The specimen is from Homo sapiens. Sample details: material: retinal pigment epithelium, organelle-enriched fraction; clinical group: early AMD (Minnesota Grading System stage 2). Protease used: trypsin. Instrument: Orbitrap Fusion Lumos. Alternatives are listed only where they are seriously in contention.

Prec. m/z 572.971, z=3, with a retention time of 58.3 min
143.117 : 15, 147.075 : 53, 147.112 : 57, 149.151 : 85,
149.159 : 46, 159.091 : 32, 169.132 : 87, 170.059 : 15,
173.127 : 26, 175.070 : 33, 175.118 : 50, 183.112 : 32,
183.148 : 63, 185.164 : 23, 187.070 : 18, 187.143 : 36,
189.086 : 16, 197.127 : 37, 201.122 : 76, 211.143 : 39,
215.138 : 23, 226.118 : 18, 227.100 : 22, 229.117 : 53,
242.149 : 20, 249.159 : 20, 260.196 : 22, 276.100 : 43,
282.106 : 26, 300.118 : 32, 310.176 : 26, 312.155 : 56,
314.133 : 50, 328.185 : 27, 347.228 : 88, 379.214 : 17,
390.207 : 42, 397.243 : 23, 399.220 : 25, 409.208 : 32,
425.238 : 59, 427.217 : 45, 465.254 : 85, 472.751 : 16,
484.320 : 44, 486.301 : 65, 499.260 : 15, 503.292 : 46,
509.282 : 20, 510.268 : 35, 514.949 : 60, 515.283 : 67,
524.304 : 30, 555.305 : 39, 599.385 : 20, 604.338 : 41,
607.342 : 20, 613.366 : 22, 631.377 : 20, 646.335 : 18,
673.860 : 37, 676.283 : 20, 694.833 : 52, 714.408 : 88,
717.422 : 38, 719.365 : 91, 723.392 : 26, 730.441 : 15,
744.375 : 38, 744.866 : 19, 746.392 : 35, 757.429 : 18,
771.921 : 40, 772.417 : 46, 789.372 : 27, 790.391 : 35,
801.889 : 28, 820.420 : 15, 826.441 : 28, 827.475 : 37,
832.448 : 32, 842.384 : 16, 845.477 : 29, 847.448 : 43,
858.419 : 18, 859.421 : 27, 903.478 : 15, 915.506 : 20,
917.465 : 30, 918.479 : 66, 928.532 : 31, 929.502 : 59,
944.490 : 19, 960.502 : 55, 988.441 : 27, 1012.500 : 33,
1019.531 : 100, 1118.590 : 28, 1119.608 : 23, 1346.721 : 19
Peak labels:
a2	147.075
y1	147.112
b2	175.070
y9^2+	510.268
y14^3+	514.949
y14^3+ 13C	515.283
y11-18^2+	607.342
y5-18	613.366
y5	631.377
y12^2+	673.860
y13^2+	723.392
y6	746.392
y14^2+	771.921
y14^2+ 13C	772.417
y7	847.448
y8	918.479
y9	1019.531
y10	1118.590
y12	1346.721
Best candidate: SSPVDLVTATDQKVEK (firm, 99%)
Calculated monoisotopic mass: 1715.8941 Da; Matched intensity: 22%; Bonds covered: 10 of 15; From protein: Inositol monophosphatase 1 (IMPA1, P29218); Species: Homo sapiens; Observed mass: 1715.891 Da
Likely co-fragmented peptide: WDQLTLSQR [z=2] - y1 175.118, y3 390.207, y4 503.292, y5 604.338, y6 717.422, y7 845.477, y8 960.502